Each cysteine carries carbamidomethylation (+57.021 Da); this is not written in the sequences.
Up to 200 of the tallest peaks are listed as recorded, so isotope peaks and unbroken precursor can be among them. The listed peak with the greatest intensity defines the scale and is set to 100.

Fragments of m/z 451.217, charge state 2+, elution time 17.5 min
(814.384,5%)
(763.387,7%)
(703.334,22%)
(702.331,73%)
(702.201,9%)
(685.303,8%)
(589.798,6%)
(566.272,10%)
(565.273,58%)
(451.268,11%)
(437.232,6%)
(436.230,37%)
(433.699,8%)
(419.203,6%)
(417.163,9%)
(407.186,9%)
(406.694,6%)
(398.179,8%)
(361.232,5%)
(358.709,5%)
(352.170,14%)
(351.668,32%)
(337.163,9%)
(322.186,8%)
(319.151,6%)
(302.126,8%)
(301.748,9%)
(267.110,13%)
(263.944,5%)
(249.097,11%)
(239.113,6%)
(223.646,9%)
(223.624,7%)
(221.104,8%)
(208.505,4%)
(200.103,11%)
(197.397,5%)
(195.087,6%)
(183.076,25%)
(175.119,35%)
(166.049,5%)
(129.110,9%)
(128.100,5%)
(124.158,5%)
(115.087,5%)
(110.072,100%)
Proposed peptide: AQHENFR - firm
Mods: none
Chemical formula: C38H56N14O12
Intensity explained: 76%
Bonds covered: 5 of 6
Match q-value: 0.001
Protein: Ubiquitin carboxyl-terminal hydrolase isozyme L1 (UCHL1, P09936)
Residues: 57-63
Taxon: Homo sapiens
Termini: one end was not made by the enzyme
Order not fixed by the main ion series: A1-Q2
Fragment matches: 175.119 y1, 322.186 y2, 436.230 y3, 565.273 y4, 702.331 y5, 351.668 y5++, 200.103 b2, 337.163 b3, 419.203 y3-NH3, 685.303 y5-NH3, 406.694 y6-H2O++, 407.186 y6-NH3++, 183.076 b2-NH3, 319.151 b3-H2O, 239.113 internal-HE-CO, 249.097 internal-HE-H2O, 267.110 internal-HE, 110.072 Imm-H, 352.170 y5++ isotope, 437.232 y3 isotope, 566.272 y4 isotope, 703.334 y5 isotope

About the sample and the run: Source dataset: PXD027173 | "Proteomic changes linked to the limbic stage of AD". Sample species: Homo sapiens. Postmortem brain regions affected in the limbic stage of Alzheimer's disease (Braak III-IV) were compared with control brains by global proteomics, acetylation stoichiometry and phosphoproteomics. The regions are total hippocampus, CA1, entorhinal cortex and perirhinal cortex. Only 7 runs are deposited here, all from Alzheimer's disease tissue, mostly phosphoproteome runs. Conditions of this sample: material: brain tissue, entorhinal cortex; clinical group: Alzheimer's disease (Braak stage III-IV); extract: NAS-d3 chemical acetylation, unenriched peptides (global proteome and acetylome). The digestion used trypsin. Instrument = Q Exactive HF; fragmentation = HCD.